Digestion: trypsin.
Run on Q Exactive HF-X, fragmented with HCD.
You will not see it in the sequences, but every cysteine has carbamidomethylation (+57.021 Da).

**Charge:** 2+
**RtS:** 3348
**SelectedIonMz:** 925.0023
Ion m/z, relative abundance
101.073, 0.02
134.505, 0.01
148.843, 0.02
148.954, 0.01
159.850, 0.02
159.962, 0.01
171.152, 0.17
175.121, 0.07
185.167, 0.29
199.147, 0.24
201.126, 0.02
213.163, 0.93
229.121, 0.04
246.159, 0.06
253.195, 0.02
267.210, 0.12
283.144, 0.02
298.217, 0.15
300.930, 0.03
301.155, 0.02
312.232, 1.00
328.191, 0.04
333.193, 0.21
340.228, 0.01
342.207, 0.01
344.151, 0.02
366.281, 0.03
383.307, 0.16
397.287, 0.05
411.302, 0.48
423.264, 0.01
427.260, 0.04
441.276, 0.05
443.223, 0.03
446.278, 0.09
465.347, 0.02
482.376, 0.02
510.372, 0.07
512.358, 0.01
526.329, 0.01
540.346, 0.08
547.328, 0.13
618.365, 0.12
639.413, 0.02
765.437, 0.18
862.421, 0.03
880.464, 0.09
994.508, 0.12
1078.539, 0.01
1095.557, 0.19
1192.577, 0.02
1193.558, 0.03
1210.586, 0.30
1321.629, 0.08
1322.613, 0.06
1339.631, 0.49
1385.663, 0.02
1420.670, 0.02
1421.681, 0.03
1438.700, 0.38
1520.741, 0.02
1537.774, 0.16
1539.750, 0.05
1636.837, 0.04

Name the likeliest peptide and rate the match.
VLVVVEDTNDFATLSAR - 99%

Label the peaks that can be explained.
b3 at 312.232, b2 at 213.163, y12 at 1339.631, b4 at 411.302, y13 at 1438.700, y11 at 1210.586, a2 at 185.167, internal-VV at 199.147, y3 at 333.193, y10 at 1095.557, y7 at 765.437, internal-VV-CO at 171.152, a4 at 383.307, y14 at 1537.774, internal-VVV at 298.217, y5 at 547.328, y6 at 618.365, y9 at 994.508, y8 at 880.464, y4 at 446.278, y12-H2O at 1321.629, b5 at 510.372, y1 at 175.121, y12-NH3 at 1322.613, y2 at 246.159, internal-VVE at 328.191, internal-VVVE at 427.260, y15 at 1636.837, internal-VE at 229.121, y13-NH3 at 1421.681, y11-NH3 at 1193.558, internal-VVED at 443.223, internal-VED at 344.151, a5 at 482.376, b6 at 639.413, y11-H2O at 1192.577, y14-NH3 at 1520.741, internal-LS at 201.126, y10-NH3 at 1078.539

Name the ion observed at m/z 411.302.
m/z 411.302 represents b4, namely the first 4 residues (VLVV), charge 1+.